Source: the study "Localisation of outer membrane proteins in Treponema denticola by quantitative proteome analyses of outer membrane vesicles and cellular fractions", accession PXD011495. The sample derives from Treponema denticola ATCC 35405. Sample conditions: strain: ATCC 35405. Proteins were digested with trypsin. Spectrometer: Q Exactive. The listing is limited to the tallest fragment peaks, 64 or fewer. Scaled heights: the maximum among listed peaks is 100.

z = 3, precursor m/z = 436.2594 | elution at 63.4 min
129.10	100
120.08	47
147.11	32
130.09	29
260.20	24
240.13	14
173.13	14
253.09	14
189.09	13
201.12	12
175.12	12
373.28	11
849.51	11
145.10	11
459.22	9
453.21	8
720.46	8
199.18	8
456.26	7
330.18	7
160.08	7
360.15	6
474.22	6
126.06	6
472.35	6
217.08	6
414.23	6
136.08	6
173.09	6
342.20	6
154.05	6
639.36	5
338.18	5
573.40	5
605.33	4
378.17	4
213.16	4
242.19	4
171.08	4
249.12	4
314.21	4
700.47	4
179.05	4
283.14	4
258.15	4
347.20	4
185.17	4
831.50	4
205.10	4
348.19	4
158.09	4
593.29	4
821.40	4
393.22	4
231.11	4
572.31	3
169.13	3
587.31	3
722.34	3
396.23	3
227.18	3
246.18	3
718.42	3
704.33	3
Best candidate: ISEKEFTVLLK
Certainty: confident, 99%
Formula: C61H103N13O18
Theoretical neutral mass: 1305.7544 Da
Precursor error: +1.5 ppm
Bond coverage: 8 of 10
Protein: UPF0033 domain-containing protein (TDE_0677, Q73PW8)
Residues: 60-70
Residues the ladder does not order: I1-S2, E3-K4
Peak assignments: y1 at 147.11, y2 at 260.20, y3 at 373.28, y4 at 472.35, y5 at 573.40, y6 at 720.46, y7 at 849.51, b2 at 201.12, y1-H2O at 129.10, y1-NH3 at 130.09, y2-H2O at 242.19, y7-H2O at 831.50, a2 at 173.13, int(TVL) at 314.21, int(FTV-H2O) at 330.18, int(FTV) at 348.19, int(EFT-H2O) at 360.15, int(EFT) at 378.17, int(SEKE) at 474.22, imm. F at 120.08